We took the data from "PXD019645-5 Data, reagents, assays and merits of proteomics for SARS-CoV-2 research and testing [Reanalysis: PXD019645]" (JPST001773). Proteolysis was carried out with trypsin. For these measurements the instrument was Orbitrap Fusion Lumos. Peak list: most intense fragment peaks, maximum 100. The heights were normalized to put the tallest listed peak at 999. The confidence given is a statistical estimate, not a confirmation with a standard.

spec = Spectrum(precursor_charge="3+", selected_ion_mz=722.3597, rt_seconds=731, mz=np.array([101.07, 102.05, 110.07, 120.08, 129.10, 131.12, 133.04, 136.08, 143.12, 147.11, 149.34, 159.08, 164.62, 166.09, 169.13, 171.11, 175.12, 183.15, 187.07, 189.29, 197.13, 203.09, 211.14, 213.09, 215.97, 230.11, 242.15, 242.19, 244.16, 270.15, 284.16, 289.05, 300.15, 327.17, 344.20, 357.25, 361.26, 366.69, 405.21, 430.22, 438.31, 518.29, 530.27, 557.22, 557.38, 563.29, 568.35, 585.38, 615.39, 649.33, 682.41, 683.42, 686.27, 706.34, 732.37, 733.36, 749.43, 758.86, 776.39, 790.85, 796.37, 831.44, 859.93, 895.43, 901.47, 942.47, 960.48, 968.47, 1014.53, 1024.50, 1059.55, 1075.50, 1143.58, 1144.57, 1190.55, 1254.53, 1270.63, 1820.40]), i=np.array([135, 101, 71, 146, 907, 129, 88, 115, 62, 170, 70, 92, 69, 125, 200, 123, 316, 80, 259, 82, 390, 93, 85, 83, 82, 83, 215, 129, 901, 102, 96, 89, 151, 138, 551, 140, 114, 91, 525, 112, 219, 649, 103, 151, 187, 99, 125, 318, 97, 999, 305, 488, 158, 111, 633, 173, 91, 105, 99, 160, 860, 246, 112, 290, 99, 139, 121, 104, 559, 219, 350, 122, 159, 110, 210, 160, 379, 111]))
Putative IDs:
1. KLPVFPTQDDEVM(+15.99)MLTER (0.98)
PTMs: oxidation on M13 | Intensity explained: 47% | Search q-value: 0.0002 | Order not fixed by the main ion series: K1-L2, P3-V4, P6-Q8, D9-E11, T16-E17
Matched peaks: 101.07 [immonium Q]; 102.05 [immonium E]; 120.08 [immonium F]; 175.12 [y1]; 211.14 [b4-NH3++]; 242.19 [b2]; 327.17 [internal PTQ]; 344.20 [internal PVF]; 405.21 [y3]; 438.31 [b4]; 518.29 [y4]; 557.22 [internal PTQDD]; 557.38 [a5]; 568.35 [b5-NH3]; 585.38 [b5]; 649.33 [y5]; 686.27 [internal PTQDDE]; 732.37 [y6-CH4SO]; 758.86 [b13++]; 790.85 [y13++]; 796.37 [y6]; 831.44 [y7-CH4SO]; 895.43 [y7]; 960.48 [y8-CH4SO]; 1075.50 [y9-CH4SO]; 1254.53 [y10]; 1270.63 [b11]